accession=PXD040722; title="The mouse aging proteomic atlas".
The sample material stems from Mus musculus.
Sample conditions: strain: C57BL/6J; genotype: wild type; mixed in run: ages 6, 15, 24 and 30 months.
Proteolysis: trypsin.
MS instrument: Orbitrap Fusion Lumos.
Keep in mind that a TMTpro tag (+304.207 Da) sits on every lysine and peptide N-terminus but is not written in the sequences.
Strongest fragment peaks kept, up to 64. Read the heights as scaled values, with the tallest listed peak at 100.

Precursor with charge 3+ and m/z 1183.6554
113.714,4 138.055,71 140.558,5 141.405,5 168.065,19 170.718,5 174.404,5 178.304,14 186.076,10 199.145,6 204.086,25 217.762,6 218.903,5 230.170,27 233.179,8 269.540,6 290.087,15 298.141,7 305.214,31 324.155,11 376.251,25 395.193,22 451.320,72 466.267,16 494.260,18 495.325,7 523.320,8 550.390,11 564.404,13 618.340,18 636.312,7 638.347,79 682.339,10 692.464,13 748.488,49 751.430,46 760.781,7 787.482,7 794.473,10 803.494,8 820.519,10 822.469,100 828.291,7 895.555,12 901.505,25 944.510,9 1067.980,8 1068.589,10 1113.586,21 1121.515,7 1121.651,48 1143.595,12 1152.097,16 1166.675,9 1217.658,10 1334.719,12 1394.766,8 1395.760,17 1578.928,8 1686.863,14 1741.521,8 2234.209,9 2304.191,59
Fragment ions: y1+ 451.32; y2+ 550.39; y4+ 748.49; y5+ 895.56; y7+ 1121.65; b1+ 376.25; b2+ 523.32; b3+ 638.35; b4+ 751.43; b5+ 822.47; b6-H2O+ 901.51; b11-H2O+ 1394.77; a2+ 495.33; a5+ 794.47; PEA internal 298.14; PPE internal 324.16; APPE internal 395.19; PPEAV internal 494.26; intact tag 305.21
Call: AFDLAPPEAVPQQKDPDPEFPTVK, probability 0.90
Precursor error: +1.7 ppm | Cleavages seen: 10 of 23 | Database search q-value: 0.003 | Protein: Phosphopentomutase (Pgm2, Q7TSV4) | Protein's organism: Mus musculus | Measured neutral mass: 3547.944 Da